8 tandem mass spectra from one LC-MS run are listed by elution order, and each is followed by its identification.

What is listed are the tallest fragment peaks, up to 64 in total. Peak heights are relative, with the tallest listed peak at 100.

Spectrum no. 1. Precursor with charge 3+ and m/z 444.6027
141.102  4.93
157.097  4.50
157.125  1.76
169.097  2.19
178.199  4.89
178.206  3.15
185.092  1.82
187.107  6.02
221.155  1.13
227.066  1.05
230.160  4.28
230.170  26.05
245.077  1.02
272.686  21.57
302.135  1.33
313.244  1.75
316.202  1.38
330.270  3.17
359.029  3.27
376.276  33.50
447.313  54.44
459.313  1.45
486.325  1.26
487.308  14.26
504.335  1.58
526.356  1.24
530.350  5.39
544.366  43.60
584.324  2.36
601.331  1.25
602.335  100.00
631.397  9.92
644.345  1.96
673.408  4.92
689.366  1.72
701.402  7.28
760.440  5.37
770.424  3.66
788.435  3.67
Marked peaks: y1 +K[+229.1629] (376.276), y2 +A (447.313), y3 +P (544.366), y3²⁺ (272.686), y4 +S (631.397), y4²⁺ (316.202), b2 +K[+229.1629]E (487.308), b3 +D (602.335), b4 +V (701.402), b5 +S (788.435), y3-H2O (526.356), b3-H2O (584.324), b5-H2O (770.424), a1 (330.270), a2 (459.313), a4 (673.408), a5 (760.440), internal PA-CO (141.102), internal SP-CO (157.097), internal PA (169.097), internal SP (185.092), internal VS (187.107), internal ED-H2O (227.066), internal ED (245.077), internal DVS (302.135), cleaved tag (230.170)
Matches:
1. K[+229.1629]EDVSPAK[+229.1629] [good, 90%]
Mods: a TMT 6/10/11-plex tag on K1 and a TMT 6/10/11-plex tag on K8
Protein match: Protein OS-9 (Os9, Q8K2C7)

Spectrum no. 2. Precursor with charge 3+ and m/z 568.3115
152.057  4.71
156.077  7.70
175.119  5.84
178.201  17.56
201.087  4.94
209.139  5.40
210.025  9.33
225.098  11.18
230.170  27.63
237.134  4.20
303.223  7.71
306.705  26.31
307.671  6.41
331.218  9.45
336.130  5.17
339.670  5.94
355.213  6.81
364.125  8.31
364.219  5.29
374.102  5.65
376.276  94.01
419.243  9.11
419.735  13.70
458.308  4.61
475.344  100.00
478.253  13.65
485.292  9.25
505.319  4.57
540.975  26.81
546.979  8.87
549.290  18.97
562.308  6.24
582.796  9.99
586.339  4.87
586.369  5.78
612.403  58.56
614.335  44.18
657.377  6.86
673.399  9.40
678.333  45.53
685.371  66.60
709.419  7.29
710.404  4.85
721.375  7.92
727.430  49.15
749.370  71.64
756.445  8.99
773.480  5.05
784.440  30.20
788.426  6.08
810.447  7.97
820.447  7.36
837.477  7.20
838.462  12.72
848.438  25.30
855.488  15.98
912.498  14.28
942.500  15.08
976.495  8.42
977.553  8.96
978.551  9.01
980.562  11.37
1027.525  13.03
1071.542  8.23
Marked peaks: y1 +K[+229.1629] (376.276), y2 +V (475.344), y3 +H (612.403), y3²⁺ (306.705), y4 +N[+0.9840] (727.430), y4²⁺ (364.219), y5 +Q (855.488), b1 +[+229.1629]-T (331.218), b2 +M[+15.9949] (478.253), b3 +A (549.290), b4 +E (678.333), b5 +A (749.370), b6 +V (848.438), b7 +Q (976.495), y4-H2O (709.419), y4-NH3 (710.404), y5-NH3 (838.462), y5-NH3²⁺ (419.735), b3-CH4SO (485.292), b4-CH4SO (614.335), b5-CH4SO (685.371), b6-CH4SO (784.440), b7-CH4SO (912.498), b8-CH4SO (1027.525), a1 (303.223), a5 (721.375), a6 (820.447), precursor-CH4SO³⁺ (546.979), precursor-H2O³⁺ (562.308), internal AE (201.087), internal HV-CO (209.139), internal HV (237.134), cleaved tag (230.170)
Matches:
1. [+229.1629]-TM[+15.9949]AEAVQN[+0.9840]HVK[+229.1629] [firm, 99%]
Mods: a TMT 6/10/11-plex tag on the N-terminus, oxidation on M2, deamidation on N8 and a TMT 6/10/11-plex tag on K11
Protein match: Thioredoxin reductase 2, mitochondrial (Txnrd2, Q9JLT4)

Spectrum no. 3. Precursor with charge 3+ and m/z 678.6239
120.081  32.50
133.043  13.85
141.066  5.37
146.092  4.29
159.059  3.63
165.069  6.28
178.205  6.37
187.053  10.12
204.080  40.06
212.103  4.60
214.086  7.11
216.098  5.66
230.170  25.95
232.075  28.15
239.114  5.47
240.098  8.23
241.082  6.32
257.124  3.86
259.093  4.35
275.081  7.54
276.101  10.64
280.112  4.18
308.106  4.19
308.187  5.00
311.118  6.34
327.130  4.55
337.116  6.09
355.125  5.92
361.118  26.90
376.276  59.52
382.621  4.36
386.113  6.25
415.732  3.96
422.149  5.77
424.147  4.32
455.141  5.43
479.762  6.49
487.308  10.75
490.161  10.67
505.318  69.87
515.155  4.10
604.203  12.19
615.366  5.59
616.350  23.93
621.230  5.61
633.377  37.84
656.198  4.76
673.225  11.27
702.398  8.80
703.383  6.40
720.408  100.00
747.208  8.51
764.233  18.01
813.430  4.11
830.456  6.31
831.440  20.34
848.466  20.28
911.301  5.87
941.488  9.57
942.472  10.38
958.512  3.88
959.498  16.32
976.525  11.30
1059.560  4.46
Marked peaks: y1 +K[+229.1629] (376.276), y2 +E (505.318), y3 +Q (633.377), y4 +S (720.408), y5 +Q (848.466), y6 +Q (976.525), b2 +C[+57.0215]A (232.075), b3 +E (361.118), b4 +E (490.161), b5 +N (604.203), b6 +C[+57.0215] (764.233), b7 +F (911.301), y2-H2O (487.308), y3-H2O (615.366), y3-NH3 (616.350), y3-H2O²⁺ (308.187), y4-H2O (702.398), y4-NH3 (703.383), y5-H2O (830.456), y5-NH3 (831.440), y5-H2O²⁺ (415.732), y6-H2O (958.512), y6-NH3 (959.498), y6-H2O²⁺ (479.762), y7-CH4SO (1059.560), b6-NH3 (747.208), a1 (133.043), a2 (204.080), internal QS (216.098), internal EE-H2O (241.082), internal QQ (257.124), internal EE (259.093), internal NC[+57.0215] (275.081), internal M[+15.9949]Q (276.101), internal C[+57.0215]F-CO (280.112), internal C[+57.0215]F (308.106), internal NC[+57.0215]F (422.149), internal C[+57.0215]FM[+15.9949] (455.141), F immonium (120.081), cleaved tag (230.170)
Matches:
1. C[+57.0215]AEENC[+57.0215]FM[+15.9949]QQSQEK[+229.1629] [firm, 99%]
Mods: carbamidomethylation on C1, carbamidomethylation on C6, oxidation on M8 and a TMT 6/10/11-plex tag on K14
Protein match: Complement C3 (C3, P01027)

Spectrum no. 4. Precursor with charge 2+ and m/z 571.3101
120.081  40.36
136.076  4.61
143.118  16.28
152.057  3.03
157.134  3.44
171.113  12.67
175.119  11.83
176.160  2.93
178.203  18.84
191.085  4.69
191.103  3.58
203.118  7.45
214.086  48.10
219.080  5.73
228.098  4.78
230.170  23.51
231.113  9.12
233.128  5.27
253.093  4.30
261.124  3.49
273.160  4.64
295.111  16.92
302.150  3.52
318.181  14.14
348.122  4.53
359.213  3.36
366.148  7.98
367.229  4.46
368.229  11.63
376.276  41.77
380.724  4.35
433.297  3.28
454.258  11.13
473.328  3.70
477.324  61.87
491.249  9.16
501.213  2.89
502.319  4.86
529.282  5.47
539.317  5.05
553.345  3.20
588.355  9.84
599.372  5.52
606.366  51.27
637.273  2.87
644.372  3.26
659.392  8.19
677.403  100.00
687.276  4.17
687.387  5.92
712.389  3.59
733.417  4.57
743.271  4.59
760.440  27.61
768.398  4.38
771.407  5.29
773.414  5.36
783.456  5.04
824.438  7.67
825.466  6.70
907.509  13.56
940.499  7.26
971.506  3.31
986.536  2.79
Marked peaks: y1 +K[+229.1629] (376.276), y2 +T (477.324), y3 +E (606.366), y4 +A (677.403), y5 +M[+15.9949] (824.438), y6 +F (971.506), b2 +AV (171.113), b3 +F (318.181), y3-H2O (588.355), y4-H2O (659.392), y5-CH4SO (760.440), y6-CH4SO (907.509), a2 (143.118), internal M[+15.9949]A-CO (191.085), internal M[+15.9949]A (219.080), internal FM[+15.9949] (295.111), internal M[+15.9949]AE (348.122), internal FM[+15.9949]A (366.148), F immonium (120.081), cleaved tag (230.170)
Matches:
1. AVFM[+15.9949]AETK[+229.1629] [firm, 99%]
Mods: oxidation on M4 and a TMT 6/10/11-plex tag on K8
Protein match: Argininosuccinate lyase (Asl, Q91YI0)

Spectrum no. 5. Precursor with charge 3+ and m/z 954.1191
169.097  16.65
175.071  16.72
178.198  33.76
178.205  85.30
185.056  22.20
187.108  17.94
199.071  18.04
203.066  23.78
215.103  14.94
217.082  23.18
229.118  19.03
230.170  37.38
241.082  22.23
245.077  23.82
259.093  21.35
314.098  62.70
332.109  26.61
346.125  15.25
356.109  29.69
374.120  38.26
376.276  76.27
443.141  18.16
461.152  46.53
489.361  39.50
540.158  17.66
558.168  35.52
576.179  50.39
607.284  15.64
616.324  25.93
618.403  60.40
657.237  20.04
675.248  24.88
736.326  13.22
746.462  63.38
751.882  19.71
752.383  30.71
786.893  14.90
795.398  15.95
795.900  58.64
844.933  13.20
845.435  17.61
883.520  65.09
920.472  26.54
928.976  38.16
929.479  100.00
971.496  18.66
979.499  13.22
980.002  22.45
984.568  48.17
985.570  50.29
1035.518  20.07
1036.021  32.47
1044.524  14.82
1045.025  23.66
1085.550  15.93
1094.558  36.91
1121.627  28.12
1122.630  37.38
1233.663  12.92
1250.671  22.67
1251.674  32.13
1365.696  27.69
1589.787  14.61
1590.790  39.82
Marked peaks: y1 +K[+229.1629] (376.276), y2 +I (489.361), y3 +E (618.403), y4 +Q (746.462), y5 +H (883.520), y6 +T (984.568), y7 +H (1121.627), y8 +E (1250.671), y9 +D (1365.696), y10²⁺ +H (751.882), y11 +S (1589.787), y11²⁺ (795.398), y12²⁺ +V (844.933), y14²⁺ +PA (928.976), y15²⁺ +T (979.499), b2 +DS (203.066), b3 +E (332.109), b4 +E (461.152), b5 +D (576.179), b6 +V (675.248), y14-NH3²⁺ (920.472), y16-NH3²⁺ (1035.518), b2-H2O (185.056), b3-H2O (314.098), b4-H2O (443.141), b5-H2O (558.168), b6-H2O (657.237), a2 (175.071), internal PA (169.097), internal VS (187.108), internal SE-H2O (199.071), internal DV (215.103), internal SE (217.082), internal VE (229.118), internal EE-H2O (241.082), internal ED (245.077), internal EE (259.093), internal SEE (346.125), internal EED-H2O (356.109), internal EED (374.120), internal PAVSHD (607.284), cleaved tag (230.170), y10²⁺+i (752.383), y12²⁺+i (845.435), y15²⁺+i (980.002), y6+i (985.570), y16-NH3²⁺+i (1036.021), y7+i (1122.630), y8+i (1251.674)
Matches:
1. DSEEDVVETPAVSHDEHTHQEIK[+229.1629] [firm, 99%]
Mods: a TMT 6/10/11-plex tag on K23
Protein match: Lipoamide acyltransferase component of branched-chain alpha-keto acid dehydrogenase complex, mitochondrial (Dbt, P53395)

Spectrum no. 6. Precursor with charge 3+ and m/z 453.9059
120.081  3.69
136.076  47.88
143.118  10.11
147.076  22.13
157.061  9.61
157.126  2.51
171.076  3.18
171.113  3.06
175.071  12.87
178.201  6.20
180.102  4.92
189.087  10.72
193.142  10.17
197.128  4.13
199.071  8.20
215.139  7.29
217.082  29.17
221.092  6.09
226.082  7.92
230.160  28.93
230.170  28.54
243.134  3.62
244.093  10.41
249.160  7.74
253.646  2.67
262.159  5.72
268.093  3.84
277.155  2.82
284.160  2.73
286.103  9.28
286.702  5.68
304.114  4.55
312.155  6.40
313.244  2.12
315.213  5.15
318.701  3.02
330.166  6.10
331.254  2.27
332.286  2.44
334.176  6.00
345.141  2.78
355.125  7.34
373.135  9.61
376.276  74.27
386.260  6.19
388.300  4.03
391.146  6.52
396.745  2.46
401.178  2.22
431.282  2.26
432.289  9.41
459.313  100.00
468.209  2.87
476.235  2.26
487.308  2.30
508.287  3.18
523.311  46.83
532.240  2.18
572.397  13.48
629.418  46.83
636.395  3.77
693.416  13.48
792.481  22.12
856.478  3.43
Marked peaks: y1 +K[+229.1629] (376.276), y2 +M[+15.9949] (523.311), y2²⁺ (262.159), y3 +L (636.395), y3²⁺ (318.701), y4 +G (693.416), y5 +Y (856.478), b2 +SS (175.071), b4 +SE (391.146), y2-CH4SO (459.313), y2-CH4SO²⁺ (230.160), y2-NH3²⁺ (253.646), y3-CH4SO (572.397), y3-CH4SO²⁺ (286.702), y4-CH4SO (629.418), y5-CH4SO (792.481), b2-H2O (157.061), b3-H2O (244.093), b4-H2O (373.135), a2 (147.076), internal SSE-H2O (286.103), internal SSE (304.114), internal SEI-H2O (312.155), internal SEI (330.166), internal IYG (334.176), Y immonium (136.076), cleaved tag (230.170)
Matches:
1. SSSEIYGLM[+15.9949]K[+229.1629] [firm, 99%]
Mods: oxidation on M9 and a TMT 6/10/11-plex tag on K10
Protein match: Glycerol kinase (Gk, Q64516)

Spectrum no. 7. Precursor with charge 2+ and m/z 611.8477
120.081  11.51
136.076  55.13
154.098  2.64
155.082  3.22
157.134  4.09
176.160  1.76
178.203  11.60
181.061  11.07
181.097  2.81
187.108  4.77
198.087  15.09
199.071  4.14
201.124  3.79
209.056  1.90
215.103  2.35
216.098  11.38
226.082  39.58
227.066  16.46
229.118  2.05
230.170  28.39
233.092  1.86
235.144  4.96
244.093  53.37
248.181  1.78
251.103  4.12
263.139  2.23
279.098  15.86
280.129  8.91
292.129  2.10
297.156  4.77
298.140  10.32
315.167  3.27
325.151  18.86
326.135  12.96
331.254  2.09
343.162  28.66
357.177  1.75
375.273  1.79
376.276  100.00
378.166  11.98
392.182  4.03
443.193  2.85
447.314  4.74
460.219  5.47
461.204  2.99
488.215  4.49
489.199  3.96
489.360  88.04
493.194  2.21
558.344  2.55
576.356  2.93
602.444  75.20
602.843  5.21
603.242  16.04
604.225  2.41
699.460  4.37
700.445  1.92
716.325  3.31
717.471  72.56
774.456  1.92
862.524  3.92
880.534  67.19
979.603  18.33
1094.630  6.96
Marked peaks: y1 +K[+229.1629] (376.276), y2 +L (489.360), y3 +L (602.444), y4 +D (717.471), y5 +Y (880.534), y6 +V (979.603), y7 +D (1094.630), b2 +QD (244.093), b3 +V (343.162), y4-H2O (699.460), y4-NH3 (700.445), y5-H2O (862.524), b2-H2O (226.082), b2-NH3 (227.066), b3-H2O (325.151), b3-NH3 (326.135), b4-H2O (488.215), b4-NH3 (489.199), b5-H2O (603.242), b5-NH3 (604.225), b6-H2O (716.325), a2 (216.098), a3 (315.167), precursor-H2O²⁺ (602.843), internal DV-CO (187.108), internal DL-CO (201.124), internal DV (215.103), internal DL (229.118), internal VY-CO (235.144), internal YD-CO (251.103), internal VY (263.139), internal YD (279.098), internal DVY (378.166), internal YDL (392.182), internal DVYD (493.194), Y immonium (136.076), cleaved tag (230.170)
Matches:
1. QDVYDLLK[+229.1629] [firm, 99%]
Mods: a TMT 6/10/11-plex tag on K8
Protein match: 26S proteasome non-ATPase regulatory subunit 1 (Psmd1, Q3TXS7)

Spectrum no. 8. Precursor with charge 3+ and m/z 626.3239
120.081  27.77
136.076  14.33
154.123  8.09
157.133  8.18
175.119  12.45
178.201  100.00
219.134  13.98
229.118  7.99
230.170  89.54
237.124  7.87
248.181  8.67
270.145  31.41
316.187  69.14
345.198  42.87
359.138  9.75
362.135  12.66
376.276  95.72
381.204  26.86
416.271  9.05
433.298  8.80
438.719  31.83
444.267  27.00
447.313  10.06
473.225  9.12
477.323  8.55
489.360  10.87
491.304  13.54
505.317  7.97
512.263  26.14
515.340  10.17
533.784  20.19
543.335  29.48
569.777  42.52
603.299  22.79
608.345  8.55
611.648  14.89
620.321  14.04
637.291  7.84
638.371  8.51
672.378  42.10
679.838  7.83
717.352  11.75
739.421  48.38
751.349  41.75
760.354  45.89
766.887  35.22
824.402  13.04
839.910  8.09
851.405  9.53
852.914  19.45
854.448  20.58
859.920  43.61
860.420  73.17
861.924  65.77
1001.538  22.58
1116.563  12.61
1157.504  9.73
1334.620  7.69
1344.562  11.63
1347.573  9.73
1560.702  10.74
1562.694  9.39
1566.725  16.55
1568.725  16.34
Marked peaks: y1 +K[+229.1629] (376.276), y2 +D (491.304), y3 +F (638.371), y4 +T (739.421), y5²⁺ +D[+21.9819] (438.719), y8²⁺ +LTD (603.299), y9 +E (1334.620), y10²⁺ +V (717.352), y11²⁺ +V (766.887), b1 +[+229.1629]-D (345.198), b2 +V (444.267), b3 +V (543.335), b4 +E (672.378), b7 +LTD (1001.538), a2 (416.271), a3 (515.340), precursor-H2O³⁺ (620.321), F immonium (120.081), cleaved tag (230.170)
Matches:
1. [+229.1629]-DVVELTDDTFDK[+229.1629], carrying a sodium ion in place of a proton (+21.982 Da) at an undetermined site [good, 90%]
Protein match: Protein disulfide-isomerase A6 (Pdia6, Q922R8)

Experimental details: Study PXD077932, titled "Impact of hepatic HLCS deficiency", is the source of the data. Sample: Mus musculus. Sample details: run type: fraction series; material: liver; genotype: Hlcs floxed; time: 24 h fasted; tmt mix: eGFP-injected control and iCre-injected Hlcs liver knockout; fraction: 19. The protease here was trypsin. The peptide ions were fragmented by HCD; the mass spectrometer was Orbitrap Fusion Lumos.